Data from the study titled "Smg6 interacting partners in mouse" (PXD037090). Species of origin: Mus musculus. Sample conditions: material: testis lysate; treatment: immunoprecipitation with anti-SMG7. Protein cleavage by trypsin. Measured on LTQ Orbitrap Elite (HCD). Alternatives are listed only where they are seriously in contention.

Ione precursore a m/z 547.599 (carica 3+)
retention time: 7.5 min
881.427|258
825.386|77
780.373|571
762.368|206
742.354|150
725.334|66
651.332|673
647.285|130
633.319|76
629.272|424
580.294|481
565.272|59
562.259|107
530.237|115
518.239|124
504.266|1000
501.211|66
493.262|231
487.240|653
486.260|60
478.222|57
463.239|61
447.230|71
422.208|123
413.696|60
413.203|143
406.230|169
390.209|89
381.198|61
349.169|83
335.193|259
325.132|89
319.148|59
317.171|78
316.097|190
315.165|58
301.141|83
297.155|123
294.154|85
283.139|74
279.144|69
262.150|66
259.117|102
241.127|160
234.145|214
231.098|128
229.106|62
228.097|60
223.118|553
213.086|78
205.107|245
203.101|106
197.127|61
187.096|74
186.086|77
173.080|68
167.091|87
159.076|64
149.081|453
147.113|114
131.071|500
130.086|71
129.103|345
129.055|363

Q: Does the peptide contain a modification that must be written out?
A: The answer is yes: oxidation on M3.

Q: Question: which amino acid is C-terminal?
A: Lysine (K).

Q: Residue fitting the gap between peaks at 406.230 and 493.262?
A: Between the peaks lies a gap of 87.032, matching serine (S), for which the residue mass is 87.032.

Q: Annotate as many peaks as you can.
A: y1 (147.113) | y2 (234.145) | y3 (335.193) | y4 (406.230) | y5 (493.262) | y6 (580.294) | y7 (651.332) | y8 (780.373) | y9 (881.427) | b6 (647.285) | y1-H2O (129.103) | y1-NH3 (130.086) | y7-H2O (633.319) | y8-H2O (762.368) | b3-H2O (316.097) | b5-H2O (501.211) | b6-H2O (629.272) | b7-H2O (742.354) | b8-H2O++ (422.208) | a2 (159.076)

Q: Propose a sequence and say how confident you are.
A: EGM[Oxidation]KGQLTEASSATSK [99%]